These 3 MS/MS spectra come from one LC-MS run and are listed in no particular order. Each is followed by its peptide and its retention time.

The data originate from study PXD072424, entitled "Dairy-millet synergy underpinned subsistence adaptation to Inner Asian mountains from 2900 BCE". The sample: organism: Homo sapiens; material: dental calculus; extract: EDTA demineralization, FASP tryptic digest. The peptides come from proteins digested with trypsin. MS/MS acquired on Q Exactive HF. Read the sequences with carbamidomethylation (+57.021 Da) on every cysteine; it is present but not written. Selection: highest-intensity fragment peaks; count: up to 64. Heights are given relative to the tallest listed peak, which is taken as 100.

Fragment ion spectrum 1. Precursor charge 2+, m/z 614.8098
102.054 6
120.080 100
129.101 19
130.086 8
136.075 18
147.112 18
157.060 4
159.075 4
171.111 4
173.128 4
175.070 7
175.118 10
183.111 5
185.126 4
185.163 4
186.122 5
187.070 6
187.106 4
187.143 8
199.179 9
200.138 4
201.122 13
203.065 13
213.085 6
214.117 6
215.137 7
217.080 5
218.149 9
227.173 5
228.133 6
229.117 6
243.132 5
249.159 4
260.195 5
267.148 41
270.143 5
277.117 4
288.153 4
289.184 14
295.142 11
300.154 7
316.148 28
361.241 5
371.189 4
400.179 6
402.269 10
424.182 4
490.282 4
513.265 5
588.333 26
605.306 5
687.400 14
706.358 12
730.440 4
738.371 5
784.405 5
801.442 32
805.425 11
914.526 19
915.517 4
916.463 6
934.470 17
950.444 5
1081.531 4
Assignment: FFEVTDETLK [0.99]
Ion assignments: 147.112 is y1 | 260.195 is y2 | 361.241 is y3 | 490.282 is y4 | 605.306 is y5 | 706.358 is y6 | 805.425 is y7 | 934.470 is y8 | 1081.531 is y9 | 295.142 is b2 | 424.182 is b3 | 129.101 is y1-H2O | 130.086 is y1-NH3 | 916.463 is y8-H2O | 267.148 is a2 | 316.148 is int. VTD | 102.054 is immonium E | 120.080 is immonium F
Eluted at 42.0 min

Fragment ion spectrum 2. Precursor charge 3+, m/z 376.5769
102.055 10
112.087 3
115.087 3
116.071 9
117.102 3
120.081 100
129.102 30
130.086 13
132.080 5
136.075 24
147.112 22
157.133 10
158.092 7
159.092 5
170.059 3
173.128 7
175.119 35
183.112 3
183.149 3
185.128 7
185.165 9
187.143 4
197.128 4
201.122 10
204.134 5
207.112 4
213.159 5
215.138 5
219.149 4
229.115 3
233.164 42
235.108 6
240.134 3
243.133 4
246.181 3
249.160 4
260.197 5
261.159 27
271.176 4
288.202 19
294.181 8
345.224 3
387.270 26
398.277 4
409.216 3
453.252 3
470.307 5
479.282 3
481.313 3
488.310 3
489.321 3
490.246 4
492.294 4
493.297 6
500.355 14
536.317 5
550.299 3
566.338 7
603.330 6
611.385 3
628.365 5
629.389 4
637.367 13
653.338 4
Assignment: KIGVTELVLR [0.99]
Ion assignments: 175.119 is y1 | 288.202 is y2 | 387.270 is y3 | 500.355 is y4 | 398.277 is b4 | 628.365 is b6 | 158.092 is y1-NH3 | 271.176 is y2-NH3 | 611.385 is y5-H2O | 481.313 is b5-H2O | 102.055 is immonium E | 112.087 is immonium R-NH3
Eluted at 36.4 min

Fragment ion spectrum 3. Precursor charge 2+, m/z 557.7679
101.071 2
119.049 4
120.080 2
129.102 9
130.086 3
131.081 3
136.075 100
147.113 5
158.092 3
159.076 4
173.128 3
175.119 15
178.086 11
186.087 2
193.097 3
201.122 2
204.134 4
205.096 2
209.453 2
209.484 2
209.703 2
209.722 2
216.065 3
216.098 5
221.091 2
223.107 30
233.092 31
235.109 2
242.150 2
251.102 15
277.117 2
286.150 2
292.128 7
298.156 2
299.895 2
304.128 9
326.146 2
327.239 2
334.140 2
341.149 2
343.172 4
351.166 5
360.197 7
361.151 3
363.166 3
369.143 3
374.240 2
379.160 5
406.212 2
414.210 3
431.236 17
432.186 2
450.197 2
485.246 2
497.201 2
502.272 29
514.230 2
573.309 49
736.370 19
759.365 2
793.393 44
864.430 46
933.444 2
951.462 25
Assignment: YSAGYAAAGQR [0.99]
Ion assignments: 175.119 is y1 | 360.197 is y3 | 431.236 is y4 | 502.272 is y5 | 573.309 is y6 | 736.370 is y7 | 793.393 is y8 | 864.430 is y9 | 951.462 is y10 | 251.102 is b2 | 379.160 is b4 | 158.092 is y1-NH3 | 286.150 is y2-NH3 | 343.172 is y3-NH3 | 414.210 is y4-NH3 | 485.246 is y5-NH3 | 933.444 is y10-H2O | 233.092 is b2-H2O | 304.128 is b3-H2O | 361.151 is b4-H2O | 223.107 is a2 | 351.166 is a4 | 131.081 is int. SA-CO | 159.076 is int. SA | 186.087 is int. GQ | 193.097 is int. GY-CO | 216.098 is int. SAG | 221.091 is int. GY | 235.109 is int. YA | 292.128 is int. AGY | 363.166 is int. AGYA | 101.071 is immonium Q | 136.075 is immonium Y
Eluted at 21.3 min